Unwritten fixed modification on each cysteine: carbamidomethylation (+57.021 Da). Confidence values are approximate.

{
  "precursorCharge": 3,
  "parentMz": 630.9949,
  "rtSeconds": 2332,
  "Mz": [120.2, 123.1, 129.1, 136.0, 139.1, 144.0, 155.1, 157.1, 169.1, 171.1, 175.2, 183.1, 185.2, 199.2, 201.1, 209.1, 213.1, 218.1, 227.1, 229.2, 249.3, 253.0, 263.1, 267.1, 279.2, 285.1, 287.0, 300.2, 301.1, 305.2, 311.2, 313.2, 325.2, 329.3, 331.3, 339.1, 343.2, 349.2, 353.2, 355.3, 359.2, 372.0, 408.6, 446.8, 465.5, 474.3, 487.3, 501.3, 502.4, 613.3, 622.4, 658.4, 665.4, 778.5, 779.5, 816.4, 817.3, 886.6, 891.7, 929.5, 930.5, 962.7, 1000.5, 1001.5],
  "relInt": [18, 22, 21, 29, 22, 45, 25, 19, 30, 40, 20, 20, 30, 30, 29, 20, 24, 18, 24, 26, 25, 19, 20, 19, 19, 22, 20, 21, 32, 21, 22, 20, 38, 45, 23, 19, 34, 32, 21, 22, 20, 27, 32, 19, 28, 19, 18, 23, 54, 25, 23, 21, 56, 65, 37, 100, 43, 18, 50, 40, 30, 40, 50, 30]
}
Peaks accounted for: y2 +AK at 218.1; y3 +L at 331.3; y5 +GN at 502.4; y6 +Y at 665.4; y7 +L at 778.5; y8 +I at 891.7; y9 +A at 962.7; b2 +HA at 209.1; b8 at 816.4; b9 +L at 929.5; b9²⁺ at 465.5; b10 +A at 1000.5; imm. Y at 136.0; y7 iso1 at 779.5; b8 iso1 at 817.3; b9 iso1 at 930.5; b10 iso1 at 1001.5
Best match: HAYSQDGGLAILYGNLAK [99%]
Mods: none | Formula: C85H131N23O26 | Calculated mass: 1889.9636 Da | Mass error: -0.4 ppm | Intensity explained: 38% | Bond coverage: 9 of 17 | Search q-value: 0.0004 | Observed mass: 1889.963 Da | Residues whose order the peaks leave open: H1-A2, Y3-G8, G14-N15, A17-K18

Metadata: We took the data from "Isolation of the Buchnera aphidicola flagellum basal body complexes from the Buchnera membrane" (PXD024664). organism=Buchnera aphidicola str. APS (Acyrthosiphon pisum). The sample: strain: APS (symbiont of Acyrthosiphon pisum); material: Buchnera cells isolated from pea aphids; host: Acyrthosiphon pisum line LSR1, 4th instar. Enzyme: trypsin. Note that the instrument was Orbitrap Fusion. Fragment tolerance: 0.5 m/z.